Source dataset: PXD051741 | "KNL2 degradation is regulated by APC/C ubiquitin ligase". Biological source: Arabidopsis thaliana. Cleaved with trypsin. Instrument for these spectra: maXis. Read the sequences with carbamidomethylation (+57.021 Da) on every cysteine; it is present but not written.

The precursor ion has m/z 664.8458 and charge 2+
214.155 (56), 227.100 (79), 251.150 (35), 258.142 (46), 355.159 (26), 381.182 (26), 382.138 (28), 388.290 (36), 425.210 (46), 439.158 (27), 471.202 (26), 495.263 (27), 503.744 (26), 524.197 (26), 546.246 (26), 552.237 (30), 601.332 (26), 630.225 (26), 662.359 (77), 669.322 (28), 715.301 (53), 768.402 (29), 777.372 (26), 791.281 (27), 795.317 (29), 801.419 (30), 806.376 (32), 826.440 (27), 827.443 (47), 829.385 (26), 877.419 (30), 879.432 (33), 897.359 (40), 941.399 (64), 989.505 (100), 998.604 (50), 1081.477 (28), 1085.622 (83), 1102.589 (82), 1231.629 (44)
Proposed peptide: PEIYGHEDIKK, very high
Modified residues: none
Elemental formula: C60H93N15O19
Mass error: -0.1 ppm
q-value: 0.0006
Measured neutral mass: 1327.677 Da
Termini: one end was not made by the enzyme
Order not shown by the fragments: G5-D8, I9-K11
Ions assigned: {"b2": 227.100, "int HED": 382.138, "y3": 388.290, "int GHED": 439.158, "b8²⁺": 471.202, "y7": 826.440, "b8": 941.399, "y8": 989.505, "y9": 1102.589, "y10": 1231.629}